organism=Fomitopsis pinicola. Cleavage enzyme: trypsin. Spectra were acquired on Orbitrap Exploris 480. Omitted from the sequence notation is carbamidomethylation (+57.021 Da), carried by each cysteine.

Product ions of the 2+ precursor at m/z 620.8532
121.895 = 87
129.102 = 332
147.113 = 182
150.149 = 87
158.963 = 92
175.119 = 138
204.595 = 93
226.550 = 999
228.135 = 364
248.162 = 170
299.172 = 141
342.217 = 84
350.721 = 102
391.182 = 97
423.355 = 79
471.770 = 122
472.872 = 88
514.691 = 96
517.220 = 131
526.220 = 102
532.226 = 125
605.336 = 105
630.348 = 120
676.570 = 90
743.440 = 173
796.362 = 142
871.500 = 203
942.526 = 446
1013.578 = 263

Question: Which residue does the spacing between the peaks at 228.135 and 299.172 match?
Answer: The difference is 71.037, which corresponds to alanine (A), residue mass 71.037.

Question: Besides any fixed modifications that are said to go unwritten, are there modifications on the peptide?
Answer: No, there is none to report.

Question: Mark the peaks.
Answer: 147.113 = y1 +K, 248.162 = y2 +T, 630.348 = y5 +RPE, 743.440 = y6 +L, 871.500 = y7 +Q, 942.526 = y8 +A, 471.770 = y8(2+), 1013.578 = y9 +A, 228.135 = b3 +GGL, 299.172 = b4 +A, 129.102 = y1-H2O

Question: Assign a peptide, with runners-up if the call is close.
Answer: GGLAAQLRPETK 99%

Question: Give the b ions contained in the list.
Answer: b3 and b4.

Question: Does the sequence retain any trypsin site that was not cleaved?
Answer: Count: 0.

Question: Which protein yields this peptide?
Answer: DUF1682-domain-containing protein (DAEQUDRAFT_736730, A0A165S604, Daedalea quercina), residues 311 to 322; it is shared, with other genes numbering 1.

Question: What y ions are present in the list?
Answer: y1, y2, y5, y6, y7, y8 and y9.